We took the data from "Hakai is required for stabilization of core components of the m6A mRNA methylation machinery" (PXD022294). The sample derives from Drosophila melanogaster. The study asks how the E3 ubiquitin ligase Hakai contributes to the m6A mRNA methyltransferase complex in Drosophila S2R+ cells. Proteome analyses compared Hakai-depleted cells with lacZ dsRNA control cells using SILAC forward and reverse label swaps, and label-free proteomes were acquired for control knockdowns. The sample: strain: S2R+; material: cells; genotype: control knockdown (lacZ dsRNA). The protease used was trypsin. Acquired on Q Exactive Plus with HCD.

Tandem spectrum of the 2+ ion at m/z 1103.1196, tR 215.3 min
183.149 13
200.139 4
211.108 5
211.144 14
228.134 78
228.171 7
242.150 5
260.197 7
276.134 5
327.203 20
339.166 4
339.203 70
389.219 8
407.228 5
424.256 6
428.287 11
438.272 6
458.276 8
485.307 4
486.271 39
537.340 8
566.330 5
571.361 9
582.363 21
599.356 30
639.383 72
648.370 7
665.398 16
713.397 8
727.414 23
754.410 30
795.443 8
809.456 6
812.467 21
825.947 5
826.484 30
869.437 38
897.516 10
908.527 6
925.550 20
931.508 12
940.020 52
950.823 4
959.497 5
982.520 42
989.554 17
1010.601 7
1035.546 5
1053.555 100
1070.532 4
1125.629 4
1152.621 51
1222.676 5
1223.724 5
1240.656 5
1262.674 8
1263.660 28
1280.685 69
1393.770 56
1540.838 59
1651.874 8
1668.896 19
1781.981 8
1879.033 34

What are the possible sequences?
LNVPLQFIQVALDDGPGPAIK
Posterior probability: 99%

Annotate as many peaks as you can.
260.197 -> y2; 428.287 -> y4; 485.307 -> y5; 582.363 -> y6; 639.383 -> y7; 754.410 -> y8; 869.437 -> y9; 982.520 -> y10; 1053.555 -> y11; 1152.621 -> y12; 1280.685 -> y13; 1393.770 -> y14; 1540.838 -> y15; 1668.896 -> y16; 1781.981 -> y17; 1879.033 -> y18; 940.020 -> y18^2+; 989.554 -> y19^2+; 228.134 -> b2; 327.203 -> b3; 424.256 -> b4; 537.340 -> b5; 665.398 -> b6; 812.467 -> b7; 925.550 -> b8; 1223.724 -> b11; 1035.546 -> y11-H2O; 1262.674 -> y13-H2O; 1263.660 -> y13-NH3; 1651.874 -> y16-NH3; 825.947 -> y16-H2O^2+; 931.508 -> y18-NH3^2+; 211.108 -> b2-NH3; 407.228 -> b4-NH3; 648.370 -> b6-NH3; 795.443 -> b7-NH3; 908.527 -> b8-NH3; 200.139 -> a2; 183.149 -> internal-PL-CO; 211.144 -> internal-PL; 242.150 -> internal-LQ; 276.134 -> internal-QF; 339.203 -> internal-PLQ; 389.219 -> internal-LQF; 438.272 -> internal-VPLQ; 486.271 -> internal-PLQF; 599.356 -> internal-PLQFI; 727.414 -> internal-PLQFIQ

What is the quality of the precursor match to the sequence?
Compared with the calculated m/z (1103.1175), the error amounts to +1.9 ppm.